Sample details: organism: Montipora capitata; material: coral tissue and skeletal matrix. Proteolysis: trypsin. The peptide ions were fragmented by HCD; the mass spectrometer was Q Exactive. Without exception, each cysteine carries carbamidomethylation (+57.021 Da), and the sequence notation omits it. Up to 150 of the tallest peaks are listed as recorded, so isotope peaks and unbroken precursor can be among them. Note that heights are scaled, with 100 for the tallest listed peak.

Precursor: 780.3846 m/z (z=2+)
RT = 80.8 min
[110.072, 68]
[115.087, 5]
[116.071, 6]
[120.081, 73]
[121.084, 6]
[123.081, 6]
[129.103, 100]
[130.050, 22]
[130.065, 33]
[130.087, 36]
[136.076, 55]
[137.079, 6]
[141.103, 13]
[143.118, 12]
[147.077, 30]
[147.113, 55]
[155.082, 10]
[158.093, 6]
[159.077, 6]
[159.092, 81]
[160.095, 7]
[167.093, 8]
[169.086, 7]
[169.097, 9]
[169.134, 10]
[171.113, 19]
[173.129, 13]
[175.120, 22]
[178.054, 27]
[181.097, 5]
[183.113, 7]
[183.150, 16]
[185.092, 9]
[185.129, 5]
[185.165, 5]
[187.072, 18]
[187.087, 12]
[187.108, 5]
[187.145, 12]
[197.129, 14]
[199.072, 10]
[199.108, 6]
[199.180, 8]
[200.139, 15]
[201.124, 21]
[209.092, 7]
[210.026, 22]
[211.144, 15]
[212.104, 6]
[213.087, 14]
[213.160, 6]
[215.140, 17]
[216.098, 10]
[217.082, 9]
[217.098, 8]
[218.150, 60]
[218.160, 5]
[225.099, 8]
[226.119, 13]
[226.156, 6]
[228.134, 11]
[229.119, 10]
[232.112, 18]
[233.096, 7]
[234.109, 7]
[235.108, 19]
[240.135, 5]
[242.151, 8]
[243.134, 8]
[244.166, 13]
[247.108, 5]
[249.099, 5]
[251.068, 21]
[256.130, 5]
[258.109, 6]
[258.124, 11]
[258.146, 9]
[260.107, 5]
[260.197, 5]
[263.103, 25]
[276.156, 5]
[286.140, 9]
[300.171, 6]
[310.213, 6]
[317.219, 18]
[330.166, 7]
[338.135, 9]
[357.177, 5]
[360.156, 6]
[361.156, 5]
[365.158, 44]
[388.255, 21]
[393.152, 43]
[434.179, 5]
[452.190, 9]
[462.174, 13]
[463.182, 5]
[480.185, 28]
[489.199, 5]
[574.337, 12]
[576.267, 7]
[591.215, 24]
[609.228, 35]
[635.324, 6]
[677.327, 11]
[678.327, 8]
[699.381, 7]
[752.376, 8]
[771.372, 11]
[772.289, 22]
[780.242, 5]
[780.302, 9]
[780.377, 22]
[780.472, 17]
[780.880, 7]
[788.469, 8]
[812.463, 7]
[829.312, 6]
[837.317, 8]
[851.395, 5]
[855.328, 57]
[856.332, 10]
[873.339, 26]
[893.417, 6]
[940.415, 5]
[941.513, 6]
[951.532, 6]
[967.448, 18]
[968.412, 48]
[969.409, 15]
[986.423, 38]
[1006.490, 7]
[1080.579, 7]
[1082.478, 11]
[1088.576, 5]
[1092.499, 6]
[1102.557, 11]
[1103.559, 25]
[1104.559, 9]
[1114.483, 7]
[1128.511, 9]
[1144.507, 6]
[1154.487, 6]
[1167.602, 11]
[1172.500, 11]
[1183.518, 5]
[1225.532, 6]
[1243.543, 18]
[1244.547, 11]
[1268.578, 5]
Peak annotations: y1 at 147.113; y2 at 218.150; y3 at 317.219; y4 at 388.255; y5 at 574.337; y7 at 788.469; y8 at 951.532; y9 at 1080.579; y10 at 1167.602; b2 at 199.072; b4 at 393.152; b5 at 480.185; b6 at 609.228; b7 at 772.289; b8 at 873.339; b9 at 986.423; b10 at 1172.500; b11 at 1243.543; y1-H2O at 129.103; y1-NH3 at 130.087; y2-H2O at 200.139; y2-NH3 at 201.124; b5-H2O at 462.174; b6-H2O at 591.215; b8-H2O at 855.328; b9-H2O at 968.412; b10-H2O at 1154.487; b11-H2O at 1225.532; a4 at 365.158; a5 at 452.190; a10 at 1144.507; prec-H2O++ at 771.372; prec++ at 780.377; int(AV-CO) at 143.118; int(AV) at 171.113; int(TL-CO) at 187.145; int(TL-H2O) at 197.129; int(TL) at 215.140; int(SE) at 217.082; int(HS) at 225.099; int(AVA) at 242.151; int(WA) at 258.124; int(LW) at 300.171; Imm-H at 110.072; Imm-Y at 136.076; Imm-W at 159.092; Imm-Y 13C at 137.079; Imm-W 13C at 160.095; b5-H2O 13C at 463.182; prec++ 13C at 780.880; b8-H2O 13C at 856.332; b9-H2O 13C at 969.409; b11 13C at 1244.547
Plausible peptides:
1. TN(-17.03)GHSEYTLWAVAK | very low
Measured neutral mass: 1558.755 Da